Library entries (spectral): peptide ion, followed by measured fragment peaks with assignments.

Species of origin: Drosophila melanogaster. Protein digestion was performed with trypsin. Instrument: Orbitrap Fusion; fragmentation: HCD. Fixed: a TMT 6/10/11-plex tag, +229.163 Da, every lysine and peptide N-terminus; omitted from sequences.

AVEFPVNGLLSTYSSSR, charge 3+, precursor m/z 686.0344
120.081 18 immonium F
136.075 8 immonium Y
159.091 5
169.133 5
172.071 5
175.118 7 y1
183.149 14
211.144 10
230.169 47 cleaved tag
245.095 9
301.206 8 b1
311.170 9 internal PVN
316.131 7
325.186 8
343.253 7
355.068 5
359.027 14
361.024 10
376.274 32
386.259 11
387.222 8
400.274 12 b2
436.214 9 y4
436.254 6
477.758 8
489.358 11
515.301 19
522.288 26
523.342 6
529.317 48 b3
532.328 5
547.339 10
556.801 8
557.338 12
568.364 16
586.411 30
599.277 12 y5
620.359 5
643.359 36
646.407 8
648.390 10 a4
669.447 9
676.385 100 b4
681.447 7
700.324 14 y6
714.432 10
725.437 18
733.447 6
742.427 34
773.436 5 b5
787.356 48 y7
798.353 5
823.460 6
824.505 10
833.476 5
855.512 20
872.505 19 b6
895.543 16
900.440 36 y8
911.435 6
975.453 5
1043.569 17 b8
1070.544 9 y10
1184.585 16 y11
Probability: 99%

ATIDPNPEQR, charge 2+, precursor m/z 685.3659
158.092 1 y1-NH3
175.119 11 y1
188.160 1
199.108 1 internal PE-CO
212.103 4 internal PN
226.119 1
227.103 4 internal PE
230.170 16 cleaved tag
244.129 1
268.140 2
269.124 2
273.212 7 a1
286.151 5 y2-NH3
301.207 12 b1
303.177 19 y2
355.161 4 internal PEQ
358.229 2
372.188 1
374.260 3 a2
384.244 1 b2-H2O
402.255 13 b2
438.198 2 internal PNPE
469.241 2
487.344 3 a3
494.236 2
495.220 2
497.328 1 b3-H2O
512.247 10 y4-NH3
515.339 7 b3
529.273 6 y4
532.366 2
558.382 4
566.257 1 internal PNPEQ
586.340 2
612.356 1 b4-H2O
626.290 3 y5-NH3
629.364 2
630.366 70 b4
676.363 1 p-H2O++
680.337 1
723.343 5 y6-NH3
727.419 2 b5
740.369 100 y6
796.441 1
813.468 2 a6
841.463 10 b6
855.397 1 y7
1067.558 2 b8
1069.529 2 y9
1140.566 1
1211.602 2
1212.602 5
1214.610 3
Probability: 99%

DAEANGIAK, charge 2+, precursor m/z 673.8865
158.136 2
173.150 3
175.156 3
176.160 8
186.153 4
188.160 9
229.167 2
230.170 100 cleaved tag
243.109 2 internal ANG
247.197 4
248.181 7
273.212 16
289.187 2
290.183 2
313.243 2
345.197 72 b1
376.276 62 y1
388.239 21 a2
416.234 33 b2
447.313 70 y2
517.282 24 a3
544.274 2
545.277 75 b3
560.397 12 y3
573.336 2
574.335 2
588.319 9 a4
616.314 34 b4
617.419 37 y4
633.341 7
645.372 3
664.883 18 p-H2O++
665.377 36 p-NH3++
685.335 2
697.408 3
702.362 8 a5
714.435 6 y5-NH3
730.358 36 b5
731.462 30 y5
759.384 4 a6
785.472 2 y6-NH3
787.379 61 b6
802.499 36 y6
845.453 3
855.441 4
872.469 21 a7
883.436 3 b7-NH3
900.463 40 b7
913.531 3 y7-H2O
931.542 13 y7
954.473 2 b8-NH3
971.500 21 b8
985.553 2 y8-NH3
989.511 8
1002.579 23 y8
1100.581 3
1117.606 14
1170.633 2
1171.623 10
1172.619 11
1174.628 6
1188.643 29
1189.642 62
1191.650 32
Probability: 99%

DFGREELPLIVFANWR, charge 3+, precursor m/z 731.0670
120.080 30 immonium F
158.092 11 y1-NH3
159.091 40 immonium W
175.118 38 y1
183.149 20 internal LP-CO
211.143 26 internal LP
215.102 15
230.169 38 cleaved tag
248.180 6
324.227 16 internal LPL
343.253 6
344.171 14 y2-NH3
345.195 26 b1
353.196 23 b4++
361.197 16 y2
376.274 28
403.719 12
417.717 16 b5++
444.175 10
458.213 13 y3-NH3
468.241 60
482.239 99 b6++
524.783 18
538.781 34 b7++
546.276 26 y4
548.234 6
587.307 52 b8++
591.364 13
629.851 39
643.849 88 b9++
653.380 12
663.363 13
686.393 13
688.359 18 b4-NH3
693.344 65 y5
700.390 77 b10++
725.061 6 p-H2O+++
733.404 6
749.924 67 b11++
784.419 21
792.413 77 y6
817.403 23 b5-NH3
823.461 13 b12++
823.961 17 b12++ 13C
858.976 10 b13++
905.497 56 y7
915.997 12 b14++
916.500 16 b14++ 13C
918.449 10
924.000 56 y15++
946.442 48 b6-NH3
963.472 15 b6
981.511 13
1010.020 6
1017.528 16
1018.530 41
1018.582 15 y8
1059.529 24 b7-NH3
1076.551 10 b7
1115.632 100 y9
1228.717 24 y10
1258.694 6 a9
1286.690 17 b9
1357.754 12 y11
Probability: 99%

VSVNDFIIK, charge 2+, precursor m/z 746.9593
120.081 12 immonium F
136.075 10
159.091 3
173.149 4
173.390 5
175.119 10
176.159 7
186.152 5
188.160 6
230.170 100 cleaved tag
248.180 9
273.212 4
301.243 20 a1
315.258 6
317.201 4
329.238 19 b1
343.253 9
345.196 3
376.274 53 y1
386.258 3
416.269 14 b2
433.295 6
443.280 5
458.280 3
477.322 9
487.343 4 a3
489.358 19 y2
504.333 4
505.317 4
515.337 6 b3
523.342 9
542.348 3
546.778 4
591.366 6
602.443 8 y3
618.401 3
629.380 4 b4
630.361 6
641.417 5
690.434 3
712.453 4
714.445 4
735.422 5
737.366 8
738.449 7 p-NH3++
744.407 24 b5
749.510 18 y4
777.344 4
778.346 6
850.448 6
864.538 6 y5
891.432 5
891.476 13 b6
892.468 6
978.579 8 y6
1004.559 11 b7
1111.512 4
1117.641 5 b8
1164.680 9 y8
1165.667 8
1264.740 4
1334.785 4
1335.783 11
1338.782 7
Probability: 99%